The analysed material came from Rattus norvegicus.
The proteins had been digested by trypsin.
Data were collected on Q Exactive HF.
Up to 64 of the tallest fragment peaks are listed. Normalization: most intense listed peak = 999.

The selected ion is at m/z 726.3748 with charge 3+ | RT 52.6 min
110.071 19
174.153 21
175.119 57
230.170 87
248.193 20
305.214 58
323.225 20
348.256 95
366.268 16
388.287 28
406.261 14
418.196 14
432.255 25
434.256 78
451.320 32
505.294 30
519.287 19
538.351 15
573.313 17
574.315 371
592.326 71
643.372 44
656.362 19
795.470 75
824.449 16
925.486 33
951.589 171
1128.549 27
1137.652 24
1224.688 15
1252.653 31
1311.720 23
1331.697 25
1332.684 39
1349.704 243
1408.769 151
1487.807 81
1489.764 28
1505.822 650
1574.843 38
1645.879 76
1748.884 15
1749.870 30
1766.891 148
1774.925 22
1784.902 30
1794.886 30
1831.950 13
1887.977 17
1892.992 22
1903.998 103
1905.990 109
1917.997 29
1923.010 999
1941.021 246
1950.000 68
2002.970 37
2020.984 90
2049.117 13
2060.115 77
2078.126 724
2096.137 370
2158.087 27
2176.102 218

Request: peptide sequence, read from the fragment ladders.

The precursor at m/z 726.3748, charge 3+, has a neutral mass of 2176.103 Da.

y series, read from the C-terminus, beginning at water plus a proton (19.018):
y1 175.119: +156.101 = R
y ion 432.255: +257.136 = a mass that would fit A + W, or R + T
y ion 519.287: +87.032 = S
y ion 951.589: +432.302 = K(+304.21)
y ion 1137.652: +186.063 = a mass that would fit W, or A + D, or E + G
y ion 1224.688: +87.036 = S
y ion 1311.720: +87.032 = S
y ion 1408.769: +97.049 = P
y ion 1505.822: +97.053 = P
Remaining mass between the last y ion and MH+: 671.29 = a gap, not read here

b ladder (N-terminus first), start = proton (1.007):
b1 434.256: +433.249 = E with the terminal +304.21
b2 505.294: +71.038 = A

Across the two ladders, b 505.294 to the complement of y 1505.822: 167.00 = S(+79.97)

From these steps alone: [TMTpro]-EAS[Phospho]PPSS{186.063}K[TMTpro]S{257.136}R.

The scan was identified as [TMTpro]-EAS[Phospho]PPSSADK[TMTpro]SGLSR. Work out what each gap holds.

186.063 Da is AD, whose residues add up to 186.064.
257.136 Da is GLS, whose residues add up to 257.138.
Whole peptide: calculated 2176.102 Da, measured 2176.103.

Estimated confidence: 0.99
Assignments: 175.119 [y1] | 305.214 [tag ion] | 406.261 [a1] | 432.255 [y4] | 434.256 [b1] | 505.294 [b2] | 519.287 [y5] | 574.315 [b3-H3PO4] | 656.362 [y10++] | 824.449 [b11-H3PO4++] | 951.589 [y6] | 1128.549 [b9-H3PO4] | 1137.652 [y8] | 1224.688 [y9] | 1311.720 [y10] | 1408.769 [y11] | 1487.807 [y12-H2O] | 1505.822 [y12] | 1574.843 [y13-H3PO4] | 1645.879 [y14-H3PO4]